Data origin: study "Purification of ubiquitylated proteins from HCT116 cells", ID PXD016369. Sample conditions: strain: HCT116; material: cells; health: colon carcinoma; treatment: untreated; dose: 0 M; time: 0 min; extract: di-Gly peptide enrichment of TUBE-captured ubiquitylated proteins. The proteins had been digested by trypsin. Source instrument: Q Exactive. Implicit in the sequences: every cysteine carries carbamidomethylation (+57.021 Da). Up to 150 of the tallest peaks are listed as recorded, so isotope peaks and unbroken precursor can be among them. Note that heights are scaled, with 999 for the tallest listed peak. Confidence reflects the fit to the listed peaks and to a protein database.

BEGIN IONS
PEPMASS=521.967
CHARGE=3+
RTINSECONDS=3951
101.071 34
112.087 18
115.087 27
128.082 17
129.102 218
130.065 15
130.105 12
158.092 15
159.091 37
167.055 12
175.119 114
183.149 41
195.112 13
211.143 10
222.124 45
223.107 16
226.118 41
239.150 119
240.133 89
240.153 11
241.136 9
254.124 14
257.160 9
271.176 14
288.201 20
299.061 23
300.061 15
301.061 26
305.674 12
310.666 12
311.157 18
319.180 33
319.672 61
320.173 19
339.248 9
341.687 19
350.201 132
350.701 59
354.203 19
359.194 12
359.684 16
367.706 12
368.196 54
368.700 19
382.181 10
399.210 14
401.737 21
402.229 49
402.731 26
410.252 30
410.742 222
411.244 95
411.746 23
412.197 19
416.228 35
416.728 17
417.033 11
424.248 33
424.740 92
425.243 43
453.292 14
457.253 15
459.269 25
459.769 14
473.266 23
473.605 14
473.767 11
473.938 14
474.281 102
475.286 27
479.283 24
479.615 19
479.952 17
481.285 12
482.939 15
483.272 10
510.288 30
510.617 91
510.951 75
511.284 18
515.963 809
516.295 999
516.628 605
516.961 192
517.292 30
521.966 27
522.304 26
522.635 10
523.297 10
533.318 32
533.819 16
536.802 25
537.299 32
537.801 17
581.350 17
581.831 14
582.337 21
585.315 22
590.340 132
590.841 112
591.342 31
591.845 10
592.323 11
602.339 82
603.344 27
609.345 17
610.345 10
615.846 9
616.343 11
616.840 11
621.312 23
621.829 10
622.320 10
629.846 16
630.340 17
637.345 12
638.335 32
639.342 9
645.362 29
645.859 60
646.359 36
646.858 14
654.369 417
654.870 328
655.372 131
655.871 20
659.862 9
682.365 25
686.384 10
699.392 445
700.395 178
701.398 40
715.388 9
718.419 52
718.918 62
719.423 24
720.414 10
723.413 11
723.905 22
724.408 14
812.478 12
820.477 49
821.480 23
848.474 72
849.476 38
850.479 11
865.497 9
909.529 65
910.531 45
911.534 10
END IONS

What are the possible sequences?
QKQNRPIPQWIR
Certainty: secure, 99%

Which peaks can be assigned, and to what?
101.071 a1+ | 112.087 immonium R-NH3 | 158.092 y1-NH3+ | 159.091 immonium W | 175.119 y1+ | 183.149 int PI-CO | 211.143 int PI | 226.118 int PQ | 239.150 b2-H2O+ | 240.133 b2-NH3+ | 240.153 b2-H2O+ 13C | 241.136 b2-NH3+ 13C | 257.160 b2+ | 271.176 y2-NH3+ | 288.201 y2+ | 319.180 b5-H2O++ | 319.672 b5-NH3++ | 320.173 b5-NH3++ 13C | 341.687 y5-NH3++ | 350.201 y5++ | 350.701 y5++ 13C | 367.706 b6-H2O++ | 368.196 b3-NH3+ | 399.210 int QNR | 412.197 int PQW | 424.248 b7-H2O++ | 424.740 b7-NH3++ | 425.243 b7-NH3++ 13C | 457.253 y3-NH3+ | 473.266 b8-NH3++ | 473.767 b8-NH3++ 13C | 474.281 y3+ | 475.286 y3+ 13C | 479.283 y11+++ | 479.615 y11+++ 13C | 479.952 y11+++ 13C2 | 481.285 int NRPI | 515.963 prec-H2O+++ | 516.295 prec-NH3+++ | 516.628 prec-NH3+++ 13C | 516.961 prec-NH3+++ 13C2 | 517.292 prec-NH3+++ 13C3 | 521.966 prec+++ | 522.304 prec+++ 13C | 522.635 prec+++ 13C2 | 533.318 y8++ | 533.819 y8++ 13C | 536.802 b9-H2O++ | 537.299 b9-NH3++ | 537.801 b9-NH3++ 13C | 581.831 y9-NH3++ | 585.315 y4-NH3+ | 590.340 y9++ | 590.841 y9++ 13C | 591.342 y9++ 13C2 | 591.845 y9++ 13C3 | 602.339 y4+ | 603.344 y4+ 13C | 629.846 b10-H2O++ | 630.340 b10-NH3++ | 638.335 b5-NH3+ | 639.342 b5-NH3+ 13C | 645.859 y10-NH3++ | 646.359 y10-NH3++ 13C | 646.858 y10-NH3++ 13C2 | 654.369 y10++ | 654.870 y10++ 13C | 655.372 y10++ 13C2 | 655.871 y10++ 13C3 | 682.365 y5-NH3+ | 686.384 b11-H2O++ | 699.392 y5+ | 700.395 y5+ 13C | 701.398 y5+ 13C2 | 718.419 y11++ | 718.918 y11++ 13C | 719.423 y11++ 13C2 | 812.478 y6+ | 848.474 b7-NH3+ | 849.476 b7-NH3+ 13C | 850.479 b7-NH3+ 13C2 | 865.497 b7+ | 909.529 y7+ | 910.531 y7+ 13C | 911.534 y7+ 13C2